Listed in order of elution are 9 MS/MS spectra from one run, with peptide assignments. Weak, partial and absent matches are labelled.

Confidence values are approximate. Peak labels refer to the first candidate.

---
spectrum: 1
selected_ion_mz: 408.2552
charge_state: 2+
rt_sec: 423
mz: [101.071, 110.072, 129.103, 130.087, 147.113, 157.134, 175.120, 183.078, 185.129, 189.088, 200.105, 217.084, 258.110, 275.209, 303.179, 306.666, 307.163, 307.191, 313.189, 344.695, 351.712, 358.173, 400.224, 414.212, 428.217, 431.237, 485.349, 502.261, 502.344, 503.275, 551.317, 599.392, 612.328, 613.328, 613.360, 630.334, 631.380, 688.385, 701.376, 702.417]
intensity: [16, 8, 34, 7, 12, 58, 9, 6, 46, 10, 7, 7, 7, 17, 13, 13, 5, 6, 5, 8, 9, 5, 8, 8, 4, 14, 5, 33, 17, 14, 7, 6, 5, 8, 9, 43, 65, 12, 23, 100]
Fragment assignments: y1 (147.113); y2 (275.209); y6 (631.380); y7 (702.417); y7^2 (351.712); b2 (185.129); y1-18 (129.103); y1-17 (130.087); y6-18^2 (307.191); a2 (157.134); internal AEG (258.110)
Putative peptide: IAEGAVKK 0.85

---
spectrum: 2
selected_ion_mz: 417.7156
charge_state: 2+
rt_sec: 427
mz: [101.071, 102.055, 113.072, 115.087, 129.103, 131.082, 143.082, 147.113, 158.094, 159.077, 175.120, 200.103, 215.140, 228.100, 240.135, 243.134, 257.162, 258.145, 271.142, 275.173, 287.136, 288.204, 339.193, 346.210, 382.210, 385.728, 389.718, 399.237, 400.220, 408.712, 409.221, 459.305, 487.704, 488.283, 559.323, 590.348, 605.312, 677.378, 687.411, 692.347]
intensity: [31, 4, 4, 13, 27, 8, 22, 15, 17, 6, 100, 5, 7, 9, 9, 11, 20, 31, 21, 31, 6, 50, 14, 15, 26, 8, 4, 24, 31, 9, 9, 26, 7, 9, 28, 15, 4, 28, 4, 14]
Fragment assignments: y1 (147.113); y5 (605.312); y6 (692.347); b2 (143.082); y1-18 (129.103); a2 (115.087); precursor-18^2 (408.712); imm. E (102.055)
Putative peptide: AASTEEVK 0.65

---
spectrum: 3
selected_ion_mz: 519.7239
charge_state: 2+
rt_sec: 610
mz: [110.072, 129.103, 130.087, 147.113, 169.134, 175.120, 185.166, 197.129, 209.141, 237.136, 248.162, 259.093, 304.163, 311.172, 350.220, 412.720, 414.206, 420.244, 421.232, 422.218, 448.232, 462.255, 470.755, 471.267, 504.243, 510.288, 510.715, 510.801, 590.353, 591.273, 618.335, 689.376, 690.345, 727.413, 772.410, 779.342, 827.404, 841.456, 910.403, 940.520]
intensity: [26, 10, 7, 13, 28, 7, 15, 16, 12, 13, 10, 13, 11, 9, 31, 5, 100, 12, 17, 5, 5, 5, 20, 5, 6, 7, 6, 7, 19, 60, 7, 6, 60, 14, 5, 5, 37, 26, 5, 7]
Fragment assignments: y1 (175.120); y6 (779.342); precursor-18^2 (510.715)
Putative peptide: QMDETMQR 0.40
Looks chimeric with: VIHVSAEER (2+), giving y2 (304.163); b3 (350.220); y4 (504.243); y5 (591.273); y6 (690.345); y7 (827.404)

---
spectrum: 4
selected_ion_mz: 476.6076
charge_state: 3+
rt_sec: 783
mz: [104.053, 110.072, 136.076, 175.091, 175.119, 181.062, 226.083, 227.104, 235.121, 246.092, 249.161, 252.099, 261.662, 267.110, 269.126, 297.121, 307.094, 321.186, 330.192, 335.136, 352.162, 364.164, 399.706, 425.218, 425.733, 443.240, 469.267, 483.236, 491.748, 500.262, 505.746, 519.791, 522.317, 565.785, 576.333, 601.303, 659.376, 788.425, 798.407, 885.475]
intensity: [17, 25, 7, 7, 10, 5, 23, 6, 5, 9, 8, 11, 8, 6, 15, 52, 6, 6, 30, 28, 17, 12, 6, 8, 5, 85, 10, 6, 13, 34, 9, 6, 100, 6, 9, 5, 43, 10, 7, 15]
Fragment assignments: y1 (175.119); y8^2 (469.267); y9^2 (519.791); y10^2 (576.333); a2 (249.161); imm. H (110.072); imm. Y (136.076)
Putative peptide: YIITHGEIKPTR 0.60

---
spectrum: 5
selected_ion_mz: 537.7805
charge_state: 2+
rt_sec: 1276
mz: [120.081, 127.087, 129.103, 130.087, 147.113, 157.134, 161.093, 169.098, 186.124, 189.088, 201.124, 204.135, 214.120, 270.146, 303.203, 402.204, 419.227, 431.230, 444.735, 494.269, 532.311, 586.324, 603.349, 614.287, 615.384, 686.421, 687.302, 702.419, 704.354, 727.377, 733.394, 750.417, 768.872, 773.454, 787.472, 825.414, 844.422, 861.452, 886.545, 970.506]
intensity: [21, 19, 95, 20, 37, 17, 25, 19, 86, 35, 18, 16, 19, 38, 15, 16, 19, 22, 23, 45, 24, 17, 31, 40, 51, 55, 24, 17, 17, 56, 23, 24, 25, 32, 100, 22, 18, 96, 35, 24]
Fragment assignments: none made
Putative peptide: not identified

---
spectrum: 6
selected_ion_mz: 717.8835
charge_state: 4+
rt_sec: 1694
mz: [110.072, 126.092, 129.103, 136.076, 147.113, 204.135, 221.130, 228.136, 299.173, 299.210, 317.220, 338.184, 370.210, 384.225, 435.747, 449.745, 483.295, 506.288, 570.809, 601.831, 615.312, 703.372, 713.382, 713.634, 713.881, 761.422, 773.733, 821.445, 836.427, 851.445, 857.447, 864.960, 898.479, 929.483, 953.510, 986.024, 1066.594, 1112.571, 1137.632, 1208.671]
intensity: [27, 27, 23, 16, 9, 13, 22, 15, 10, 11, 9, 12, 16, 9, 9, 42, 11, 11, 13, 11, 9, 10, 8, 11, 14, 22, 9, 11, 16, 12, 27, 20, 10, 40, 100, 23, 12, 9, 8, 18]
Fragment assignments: y1 (147.113); y2 (204.135); y3 (317.220); y16^2 (821.445); y17^2 (864.960); y18^2 (929.483); y19^2 (986.024); y20^3 (703.372); y24^3 (857.447); b2 (299.210); b6 (761.422); b7 (898.479); b7^2 (449.745); b8^2 (506.288); b9^2 (570.809); b23^3 (851.445); y1-18 (129.103); precursor-18^4 (713.382); precursor-17^4 (713.634); internal IGG (228.136); imm. H (110.072); imm. K(ac)-17 (126.092); imm. Y (136.076); precursor-17^4+i (713.881)
Putative peptide: K[+42.0106]KYDLAHIESGAIFREHIGGGTELGK 0.55 / KK[+42.0106]YDLAHIESGAIFREHIGGGTELGK 0.35

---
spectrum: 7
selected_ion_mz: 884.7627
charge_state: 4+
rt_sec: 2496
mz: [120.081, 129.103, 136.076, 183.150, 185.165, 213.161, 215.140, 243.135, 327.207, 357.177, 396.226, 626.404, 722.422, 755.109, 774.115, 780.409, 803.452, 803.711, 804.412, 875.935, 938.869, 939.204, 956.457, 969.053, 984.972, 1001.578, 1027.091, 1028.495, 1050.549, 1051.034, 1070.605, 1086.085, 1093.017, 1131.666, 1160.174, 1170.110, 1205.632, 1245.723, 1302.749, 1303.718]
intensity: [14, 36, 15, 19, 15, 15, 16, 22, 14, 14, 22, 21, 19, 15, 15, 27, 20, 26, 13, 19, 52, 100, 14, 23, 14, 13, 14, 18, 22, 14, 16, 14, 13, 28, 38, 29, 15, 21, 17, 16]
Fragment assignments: y6 (626.404); y17^2 (969.053); y20^2 (1131.666); y21^2 (1160.174); y24^2 (1302.749); y26^3 (938.869); y30^3 (1070.605); b2 (213.161); b3 (327.207); b7 (722.422); b20-17^2 (1050.549); a2 (185.165); internal DAK[+42.0106] (357.177); internal PLGQ (396.226); imm. F (120.081); y26^3+i (939.204)
Putative peptide: VLNPLGQPIDGLGPLDAK[+42.0106]EFRPVELKAPGIIAR 0.70 / VLNPLGQPIDGLGPLDAKEFRPVELK[+42.0106]APGIIAR 0.15

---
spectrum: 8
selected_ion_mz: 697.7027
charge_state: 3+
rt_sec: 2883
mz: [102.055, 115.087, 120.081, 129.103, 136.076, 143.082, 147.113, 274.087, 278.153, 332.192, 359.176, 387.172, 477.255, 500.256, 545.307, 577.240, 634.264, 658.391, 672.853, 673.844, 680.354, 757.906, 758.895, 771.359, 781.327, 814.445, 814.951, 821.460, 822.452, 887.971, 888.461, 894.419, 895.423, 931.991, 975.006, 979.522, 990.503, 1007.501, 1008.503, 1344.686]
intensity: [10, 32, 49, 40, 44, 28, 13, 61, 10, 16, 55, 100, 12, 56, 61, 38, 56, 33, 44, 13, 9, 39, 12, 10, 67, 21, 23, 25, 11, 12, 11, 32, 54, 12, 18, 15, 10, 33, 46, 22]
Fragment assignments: none made
Putative peptide: unassigned

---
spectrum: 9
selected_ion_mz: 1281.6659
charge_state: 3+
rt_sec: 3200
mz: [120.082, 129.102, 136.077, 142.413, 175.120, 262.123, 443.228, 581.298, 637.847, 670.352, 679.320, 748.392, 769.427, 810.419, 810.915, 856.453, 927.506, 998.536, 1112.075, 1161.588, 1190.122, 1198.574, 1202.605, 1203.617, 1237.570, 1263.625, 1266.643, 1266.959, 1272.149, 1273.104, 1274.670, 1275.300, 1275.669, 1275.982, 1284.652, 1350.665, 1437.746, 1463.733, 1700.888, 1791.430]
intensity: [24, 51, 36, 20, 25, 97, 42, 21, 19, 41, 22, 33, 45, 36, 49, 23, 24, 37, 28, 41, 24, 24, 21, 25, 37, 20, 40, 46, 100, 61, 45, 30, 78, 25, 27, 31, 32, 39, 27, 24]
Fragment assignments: none made
Putative peptide: no confident match

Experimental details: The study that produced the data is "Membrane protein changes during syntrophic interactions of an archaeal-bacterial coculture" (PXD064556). The study's record names Nitratidesulfovibrio vulgaris str. Hildenborough and Methanococcus maripaludis S2. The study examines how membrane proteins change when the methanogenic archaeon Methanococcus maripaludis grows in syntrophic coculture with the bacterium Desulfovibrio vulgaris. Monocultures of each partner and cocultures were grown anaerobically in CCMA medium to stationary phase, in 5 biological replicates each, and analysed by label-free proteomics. Conditions of this sample: material: whole cells; medium: CCMA medium, anaerobic, 37 °C; time: stationary phase. Digestion protease: trypsin. The instrument was Orbitrap Exploris 480, and the fragmentation method was HCD.